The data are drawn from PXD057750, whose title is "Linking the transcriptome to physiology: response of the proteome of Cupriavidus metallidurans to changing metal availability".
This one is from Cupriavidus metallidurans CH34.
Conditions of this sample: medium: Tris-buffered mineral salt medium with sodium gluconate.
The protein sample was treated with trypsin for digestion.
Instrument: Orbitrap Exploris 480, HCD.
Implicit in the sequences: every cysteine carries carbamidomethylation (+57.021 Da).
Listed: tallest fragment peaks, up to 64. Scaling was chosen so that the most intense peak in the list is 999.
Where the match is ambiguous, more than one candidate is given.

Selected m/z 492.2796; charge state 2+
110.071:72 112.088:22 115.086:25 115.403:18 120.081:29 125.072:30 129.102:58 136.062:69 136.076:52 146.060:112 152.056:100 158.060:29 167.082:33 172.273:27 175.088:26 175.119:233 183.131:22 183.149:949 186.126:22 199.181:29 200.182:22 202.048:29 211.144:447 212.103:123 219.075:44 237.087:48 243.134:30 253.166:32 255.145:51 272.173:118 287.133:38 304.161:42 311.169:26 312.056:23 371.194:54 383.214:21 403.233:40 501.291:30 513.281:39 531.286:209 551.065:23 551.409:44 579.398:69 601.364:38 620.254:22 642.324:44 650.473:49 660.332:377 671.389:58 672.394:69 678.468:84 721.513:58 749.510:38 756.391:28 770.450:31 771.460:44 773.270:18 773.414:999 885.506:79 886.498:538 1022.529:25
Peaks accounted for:
y1	175.119
y2	304.161
y3	403.233
y4	531.286
y5	660.332
y6	773.414
y7	886.498
b2	211.144
y2-NH3	287.133
y4-H2O	513.281
y5-H2O	642.324
y6-NH3	756.391
a2	183.149
int LE	243.134
int LEQ	371.194
imm. R-NH3	112.088
Call: PLLEQVER
ID confidence: high, 99%
Could also be: none in contention
Mods: none; Molecular formula: C43H74N12O14; Calculated mass: 982.5447 Da; Error: -0.1 ppm; Intensity explained: 66%; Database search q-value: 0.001; Observed mass: 982.545 Da; Cleavage: one end was not made by the enzyme; Order taken from the database: none